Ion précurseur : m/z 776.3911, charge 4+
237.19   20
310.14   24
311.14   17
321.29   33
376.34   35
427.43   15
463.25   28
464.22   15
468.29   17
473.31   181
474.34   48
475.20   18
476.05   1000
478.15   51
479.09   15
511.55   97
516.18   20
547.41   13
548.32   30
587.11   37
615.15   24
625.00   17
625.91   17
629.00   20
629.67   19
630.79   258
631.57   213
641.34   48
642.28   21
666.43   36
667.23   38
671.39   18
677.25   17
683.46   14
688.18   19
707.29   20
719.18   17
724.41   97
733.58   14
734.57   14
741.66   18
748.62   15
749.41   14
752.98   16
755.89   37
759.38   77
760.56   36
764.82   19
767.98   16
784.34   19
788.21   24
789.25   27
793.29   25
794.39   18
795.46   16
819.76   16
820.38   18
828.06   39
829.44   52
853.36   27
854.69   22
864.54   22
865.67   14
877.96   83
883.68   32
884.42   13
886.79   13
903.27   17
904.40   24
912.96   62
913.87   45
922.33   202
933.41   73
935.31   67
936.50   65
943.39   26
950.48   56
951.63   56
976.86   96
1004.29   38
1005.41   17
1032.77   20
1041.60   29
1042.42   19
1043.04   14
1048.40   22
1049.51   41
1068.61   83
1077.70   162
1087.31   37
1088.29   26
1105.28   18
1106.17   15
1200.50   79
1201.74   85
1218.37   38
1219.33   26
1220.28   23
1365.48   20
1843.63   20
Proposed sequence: [+42.0106]-SEAGEATTGGTTLPQAAADAPAAAPPDPAPK[+229.1629]
Confidence in the match: almost certain, 99%
Close rivals: n/a
Modified residues: acetylation on the N-terminus and a TMT 6/10/11-plex tag on K31
Chemical formula: C130[13C]4H213N34[15N]O49
Monoisotopic mass: 3101.5356 Da
Source protein: Y-box-binding protein 3 (Ybx3, Q9JKB3)
Organism: Mus musculus
Interpreted peaks: 237.19 y2²⁺; 321.29 y4²⁺; 376.34 y1; 473.31 y2; 474.34 y2 iso1; 476.05 y7²⁺; 511.55 y8²⁺; 516.18 b5; 587.11 b6; 630.79 y11²⁺; 641.34 y4; 642.28 y4 iso1; 666.43 y12²⁺; 759.38 y14²⁺; 789.25 b8; 793.29 b17²⁺; 853.36 y6; 912.96 b20-H2O²⁺; 922.33 b20²⁺; 933.41 y7-NH3; 950.48 y7; 1004.29 b11; 1005.41 b11 iso1; 1087.31 b12-H2O; 1088.29 b12-H2O iso1; 1200.50 b13-H2O; 1218.37 b13; 1219.33 b13 iso1

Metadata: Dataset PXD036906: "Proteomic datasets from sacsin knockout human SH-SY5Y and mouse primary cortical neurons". Species sampled: Mus musculus. Cleavage enzyme: trypsin. Fragmentation = CID. Low-resolution MS/MS; allow 0.5 m/z on fragment masses.